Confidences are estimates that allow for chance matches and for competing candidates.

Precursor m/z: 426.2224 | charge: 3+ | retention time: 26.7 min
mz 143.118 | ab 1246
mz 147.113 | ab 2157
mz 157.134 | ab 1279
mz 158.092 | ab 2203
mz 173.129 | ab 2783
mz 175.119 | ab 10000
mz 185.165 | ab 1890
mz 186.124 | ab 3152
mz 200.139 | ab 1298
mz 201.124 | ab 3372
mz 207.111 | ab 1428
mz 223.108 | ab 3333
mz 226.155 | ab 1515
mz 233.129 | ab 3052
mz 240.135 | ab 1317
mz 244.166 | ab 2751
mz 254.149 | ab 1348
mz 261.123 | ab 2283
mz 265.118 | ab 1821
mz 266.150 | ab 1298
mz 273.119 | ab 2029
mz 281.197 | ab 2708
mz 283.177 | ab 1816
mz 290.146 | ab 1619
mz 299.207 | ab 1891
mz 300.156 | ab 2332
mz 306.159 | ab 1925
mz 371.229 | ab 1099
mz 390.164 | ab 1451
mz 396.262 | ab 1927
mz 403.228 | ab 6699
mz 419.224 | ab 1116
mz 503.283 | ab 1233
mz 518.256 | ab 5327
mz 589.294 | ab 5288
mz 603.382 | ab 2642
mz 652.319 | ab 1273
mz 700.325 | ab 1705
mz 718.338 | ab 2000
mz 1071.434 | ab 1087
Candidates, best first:
* GKIPYEADLDR - very high, 99%
Molecular formula: C56H89N15O19
Cleavages seen: 9 of 10
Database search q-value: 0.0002
Protein: Putative nitronate monooxygenase (MMYC01_201525, A0A175W525)
Location: 289-299
Order not fixed by the main ion series: G1-K2
Interpreted peaks:
175.119  y(1)
290.146  y(2)
403.228  y(3)
518.256  y(4)
589.294  y(5)
718.338  y(6)
186.124  b(2)
299.207  b(3)
396.262  b(4)
158.092  y(1)-NH3
273.119  y(2)-NH3
700.325  y(6)-H2O
281.197  b(3)-H2O
233.129  int(PY-CO)
261.123  int(PY)
300.156  int(ADL)
390.164  int(PYE)

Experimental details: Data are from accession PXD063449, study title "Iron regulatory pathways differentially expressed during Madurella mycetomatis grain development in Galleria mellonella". Sampled organism(s): Madurella mycetomatis. Enzyme used for proteolysis: trypsin. Instrument = Q Exactive; fragmentation = HCD.